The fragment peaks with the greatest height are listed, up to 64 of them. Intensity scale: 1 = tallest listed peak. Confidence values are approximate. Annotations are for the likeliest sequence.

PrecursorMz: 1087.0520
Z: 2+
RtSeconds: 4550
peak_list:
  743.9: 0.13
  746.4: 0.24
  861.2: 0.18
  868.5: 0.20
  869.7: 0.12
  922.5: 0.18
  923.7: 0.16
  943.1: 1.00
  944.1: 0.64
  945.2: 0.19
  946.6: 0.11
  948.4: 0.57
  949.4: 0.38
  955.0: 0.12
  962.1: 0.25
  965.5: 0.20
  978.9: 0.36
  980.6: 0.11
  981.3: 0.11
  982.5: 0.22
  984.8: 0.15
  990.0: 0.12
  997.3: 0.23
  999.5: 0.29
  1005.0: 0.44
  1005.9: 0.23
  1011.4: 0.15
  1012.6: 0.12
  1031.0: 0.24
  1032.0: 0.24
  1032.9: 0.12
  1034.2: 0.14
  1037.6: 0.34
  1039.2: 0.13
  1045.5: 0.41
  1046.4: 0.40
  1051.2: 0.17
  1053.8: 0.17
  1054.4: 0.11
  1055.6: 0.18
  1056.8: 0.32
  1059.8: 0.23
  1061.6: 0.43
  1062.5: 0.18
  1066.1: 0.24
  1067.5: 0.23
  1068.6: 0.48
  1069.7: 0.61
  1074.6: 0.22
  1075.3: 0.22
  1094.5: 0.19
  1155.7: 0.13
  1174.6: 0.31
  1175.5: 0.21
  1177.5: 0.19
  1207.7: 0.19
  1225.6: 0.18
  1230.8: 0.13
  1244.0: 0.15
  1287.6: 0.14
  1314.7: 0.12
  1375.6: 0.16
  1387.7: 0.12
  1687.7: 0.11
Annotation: 746.4 = y7; 948.4 = y9; 1061.6 = y10; 1174.6 = y11; 1287.6 = y12; 1687.7 = y16; 922.5 = y18^2; 978.9 = y19^2; 999.5 = b10; 1225.6 = b12; 868.5 = b9-H2O; 1094.5 = b11-H2O; 1207.7 = b12-H2O; 949.4 = y9 iso1; 1062.5 = y10 iso1; 1175.5 = y11 iso1
Likeliest peptide: ESLGVGDEVLLLSDGNGELTR (good, 90%)
Mods: none
Molecular formula: C91H153N25O36
Calculated monoisotopic mass: 2172.0910 Da
Precursor mass error: -0.7 ppm
Observed mass: 2172.089 Da

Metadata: Digestion was done with trypsin. The peptide ions were fragmented by CID. The fragment scans are low resolution (about ±0.5 m/z).